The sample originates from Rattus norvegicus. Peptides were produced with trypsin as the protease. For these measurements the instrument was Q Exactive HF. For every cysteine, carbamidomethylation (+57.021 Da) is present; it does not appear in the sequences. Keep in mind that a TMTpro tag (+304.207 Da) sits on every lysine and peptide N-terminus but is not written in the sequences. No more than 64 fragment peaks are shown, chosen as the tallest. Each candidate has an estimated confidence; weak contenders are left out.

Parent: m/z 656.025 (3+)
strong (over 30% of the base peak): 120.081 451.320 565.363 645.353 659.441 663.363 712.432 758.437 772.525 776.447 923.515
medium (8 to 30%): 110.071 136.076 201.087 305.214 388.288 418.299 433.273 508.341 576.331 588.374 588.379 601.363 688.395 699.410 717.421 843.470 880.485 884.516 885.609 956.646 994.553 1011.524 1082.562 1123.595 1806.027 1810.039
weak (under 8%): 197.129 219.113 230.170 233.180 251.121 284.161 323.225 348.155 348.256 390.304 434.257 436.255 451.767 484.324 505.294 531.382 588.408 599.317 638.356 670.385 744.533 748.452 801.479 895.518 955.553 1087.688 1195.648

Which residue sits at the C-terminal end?
Lysine [K].

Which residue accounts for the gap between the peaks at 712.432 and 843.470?
The spacing comes out at 131.038. That corresponds to methionine (M), residue mass 131.040.

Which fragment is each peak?
y1+ +K = 451.32; y2+ +G = 508.34; y3+ +G = 565.36; y4+ +F = 712.43; y5+ +M = 843.47; b1+ +E = 434.26; b2+ +A = 505.29; b3+ +A = 576.33; b4+ +S = 663.36; b5+ +L = 776.45; b6+ +F = 923.52; b7+ +A = 994.55; b8+ +E = 1123.60; b4-H2O+ = 645.35; b5-H2O+ = 758.44; a5+ = 748.45; a6+ = 895.52; int. AE = 201.09; int. FA = 219.11; int. FAE = 348.16; imm. F = 120.08; tag ion = 305.21

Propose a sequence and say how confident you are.
EAASLFAEMFGGK
Estimated confidence: 99%
Other candidates: -

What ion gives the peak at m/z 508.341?
The ion observed at m/z 508.341 is y2+. It represents the last 2 residues (GK), charge 1+.

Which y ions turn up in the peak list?
y1, y2, y3, y4 and y5.

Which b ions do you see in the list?
b1, b2, b3, b4, b5, b6, b7 and b8.